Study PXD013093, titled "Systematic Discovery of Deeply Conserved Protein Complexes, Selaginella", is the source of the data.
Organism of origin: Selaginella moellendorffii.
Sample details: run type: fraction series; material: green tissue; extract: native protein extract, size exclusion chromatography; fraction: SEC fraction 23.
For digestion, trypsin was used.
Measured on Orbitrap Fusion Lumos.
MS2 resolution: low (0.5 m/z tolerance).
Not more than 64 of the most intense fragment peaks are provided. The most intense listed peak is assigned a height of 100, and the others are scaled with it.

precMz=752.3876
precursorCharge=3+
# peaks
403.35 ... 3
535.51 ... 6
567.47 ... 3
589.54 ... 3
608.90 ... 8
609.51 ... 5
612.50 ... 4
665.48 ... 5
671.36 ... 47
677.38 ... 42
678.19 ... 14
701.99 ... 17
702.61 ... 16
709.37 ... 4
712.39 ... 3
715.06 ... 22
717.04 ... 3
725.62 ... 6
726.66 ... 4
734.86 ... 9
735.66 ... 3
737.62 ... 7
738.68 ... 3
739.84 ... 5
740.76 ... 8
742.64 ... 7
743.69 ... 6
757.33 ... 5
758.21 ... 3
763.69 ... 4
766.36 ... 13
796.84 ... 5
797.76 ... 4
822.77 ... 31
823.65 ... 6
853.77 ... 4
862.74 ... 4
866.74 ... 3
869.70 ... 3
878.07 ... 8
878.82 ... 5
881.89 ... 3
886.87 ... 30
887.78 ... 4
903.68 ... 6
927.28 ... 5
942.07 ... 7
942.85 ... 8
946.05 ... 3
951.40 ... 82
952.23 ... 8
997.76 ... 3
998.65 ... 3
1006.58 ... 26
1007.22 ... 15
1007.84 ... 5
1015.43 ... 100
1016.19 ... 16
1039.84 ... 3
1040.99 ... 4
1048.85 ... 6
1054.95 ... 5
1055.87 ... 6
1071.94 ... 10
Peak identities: y3 at 403.35 | y9²⁺ at 535.51 | y5 at 589.54 | b5 at 612.50 | y16-H2O³⁺ at 671.36 | y16³⁺ at 677.38 | y11²⁺ at 701.99 | y6 at 702.61 | y17³⁺ at 715.06 | b6 at 725.62 | y12²⁺ at 766.36 | y13²⁺ at 822.77 | b7 at 853.77 | y14²⁺ at 886.87 | y15²⁺ at 951.40 | y16²⁺ at 1015.43 | b8 at 1039.84 | y17²⁺ at 1071.94
Call: ILQEQLQWFETHLADLDR (secure, 99%)
Formula: C102H155N27O31; Calculated mass: 2254.1382 Da; Mass error: +1.2 ppm; Bond coverage: 12 of 17; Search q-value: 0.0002; Observed mass: 2254.141 Da